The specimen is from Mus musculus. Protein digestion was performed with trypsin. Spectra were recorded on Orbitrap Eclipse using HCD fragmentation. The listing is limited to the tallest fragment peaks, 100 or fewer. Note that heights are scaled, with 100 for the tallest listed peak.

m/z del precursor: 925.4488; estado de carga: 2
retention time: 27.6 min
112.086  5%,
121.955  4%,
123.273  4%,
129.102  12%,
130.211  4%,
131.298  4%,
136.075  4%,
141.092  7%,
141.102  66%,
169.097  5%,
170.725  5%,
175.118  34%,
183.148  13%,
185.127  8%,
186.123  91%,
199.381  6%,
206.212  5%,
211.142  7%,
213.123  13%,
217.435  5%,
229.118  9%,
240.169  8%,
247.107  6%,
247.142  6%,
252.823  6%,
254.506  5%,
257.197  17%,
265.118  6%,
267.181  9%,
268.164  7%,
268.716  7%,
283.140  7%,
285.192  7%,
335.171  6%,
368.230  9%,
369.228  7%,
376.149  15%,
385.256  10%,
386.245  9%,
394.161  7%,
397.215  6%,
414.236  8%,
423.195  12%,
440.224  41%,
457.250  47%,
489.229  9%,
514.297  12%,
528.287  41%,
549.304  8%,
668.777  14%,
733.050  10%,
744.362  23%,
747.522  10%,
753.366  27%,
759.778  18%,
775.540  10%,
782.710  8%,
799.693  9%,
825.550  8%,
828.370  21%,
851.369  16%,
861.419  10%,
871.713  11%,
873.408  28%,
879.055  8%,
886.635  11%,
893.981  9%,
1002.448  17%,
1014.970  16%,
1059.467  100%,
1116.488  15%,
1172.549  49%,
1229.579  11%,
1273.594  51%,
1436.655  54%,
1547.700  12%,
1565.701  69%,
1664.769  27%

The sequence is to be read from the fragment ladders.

Converting the precursor at m/z 925.4488 (2+) to neutral mass gives 1848.883 Da.

Series: y; read from: C-terminus; start: water plus a proton (19.018):
y1 175.118: +156.100 = R
y 457.250: +282.132 = a gap, left open
y 528.287: +71.037 = A
y 744.362: +216.075 = tentatively D + T, or E + S, order unknown
y 873.408: +129.046 = E
y 1002.448: +129.040 = E
y 1059.467: +57.019 = G
y 1172.549: +113.082 = L/I
y 1273.594: +101.045 = T
y 1436.655: +163.061 = Y
y 1565.701: +129.046 = E
y 1664.769: +99.068 = V
MH+ - last y ion: 185.12 = K with the terminal +57.02

The b-ion series, read from the N-terminus, with a start of 1.007 (one proton):
b1 186.123: +185.116 = K with the terminal +57.02
b2 285.192: +99.069 = V
b3 414.236: +129.044 = E

Putting the steps together: (cam)-KVEYTLGEE[gap 216.075]A[gap 282.132]R. This is not a full sequence. Mass does not tell L from I, so L stands for either.

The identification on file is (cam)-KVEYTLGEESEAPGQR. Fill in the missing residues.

SE weighs 216.075, for the gap of 216.075.
PGQ weighs 282.133, for the gap of 282.132.
Whole peptide: calculated 1848.885 Da, measured 1848.883.

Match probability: 85%
Other possibilities: K(cam)VEYTLGEESEAPGQR, probability 5%
Peak assignments, assuming the first: 112.086 -> imm(R-NH3); 136.075 -> imm(Y); 141.102 -> int(AP-CO); 169.097 -> int(AP); 175.118 -> y1; 186.123 -> b1; 229.118 -> int(VE); 247.107 -> int(YT-H2O); 257.197 -> a2; 265.118 -> int(YT); 267.181 -> b2-H2O; 268.164 -> b2-NH3; 283.140 -> int(PGQ); 285.192 -> b2; 376.149 -> int(EYT-H2O); 394.161 -> int(EYT); 414.236 -> b3; 440.224 -> y4-NH3; 457.250 -> y4; 528.287 -> y5; 744.362 -> y7; 873.408 -> y8; 1002.448 -> y9; 1059.467 -> y10; 1172.549 -> y11; 1273.594 -> y12; 1436.655 -> y13; 1547.700 -> b14; 1565.701 -> y14; 1664.769 -> y15